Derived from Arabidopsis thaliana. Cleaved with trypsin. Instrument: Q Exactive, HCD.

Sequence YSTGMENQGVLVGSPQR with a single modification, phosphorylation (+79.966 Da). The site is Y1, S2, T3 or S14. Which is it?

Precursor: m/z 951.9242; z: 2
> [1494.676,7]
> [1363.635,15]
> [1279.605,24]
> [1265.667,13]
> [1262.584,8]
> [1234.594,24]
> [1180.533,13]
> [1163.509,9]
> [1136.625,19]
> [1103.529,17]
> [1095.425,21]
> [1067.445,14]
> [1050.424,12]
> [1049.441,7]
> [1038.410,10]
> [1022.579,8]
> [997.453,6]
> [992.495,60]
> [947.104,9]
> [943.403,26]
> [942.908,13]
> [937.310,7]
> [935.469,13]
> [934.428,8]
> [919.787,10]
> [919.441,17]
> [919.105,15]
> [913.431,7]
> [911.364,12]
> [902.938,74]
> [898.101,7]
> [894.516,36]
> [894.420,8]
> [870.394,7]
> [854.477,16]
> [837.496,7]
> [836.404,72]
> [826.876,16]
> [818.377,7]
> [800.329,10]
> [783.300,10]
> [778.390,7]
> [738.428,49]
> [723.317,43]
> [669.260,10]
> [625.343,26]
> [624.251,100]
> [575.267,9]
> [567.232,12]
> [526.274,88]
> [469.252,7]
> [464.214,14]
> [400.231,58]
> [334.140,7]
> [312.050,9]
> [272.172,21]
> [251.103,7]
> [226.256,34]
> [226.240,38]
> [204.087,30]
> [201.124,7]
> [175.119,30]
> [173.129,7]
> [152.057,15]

site: S14 | peptide: YSTGMENQGVLVGS(ph)PQR. Putting the modification on S14 matches y5 at 624.251, y7 at 836.404 and y9 at 992.495; putting it on T3 does not. Judged by y5 at 624.251, y7 at 836.404 and y9 at 992.495, the fit is to S14 and not to S2. The ions y5 at 624.251, y7 at 836.404 and y9 at 992.495 fit S14 and not Y1.

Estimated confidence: 99%
Assignments:
624.251 → y5
526.274 → y5-H3PO4
902.938 → prec-H3PO4++
836.404 → y7
992.495 → y9
400.231 → y3
738.428 → y7-H3PO4
723.317 → y6
894.516 → y9-H3PO4
175.119 → y1
625.343 → y6-H3PO4
943.403 → prec-NH3++
1279.605 → b12
1234.594 → y11
1136.625 → y11-H3PO4
1103.529 → y10-NH3
826.876 → y15++
1363.635 → y12
1067.445 → b10
942.908 → prec-H2O++
1180.533 → b11
1265.667 → y12-H3PO4
935.469 → y8
911.364 → b8
567.232 → y4
1050.424 → b10-NH3
783.300 → b7
669.260 → b6
1163.509 → b11-NH3
1022.579 → y10-H3PO4
1262.584 → b12-NH3
334.140 → b3-H2O
870.394 → y16++
1494.676 → y13
251.103 → b2
469.252 → y4-H3PO4
837.496 → y8-H3PO4
1049.441 → b10-H2O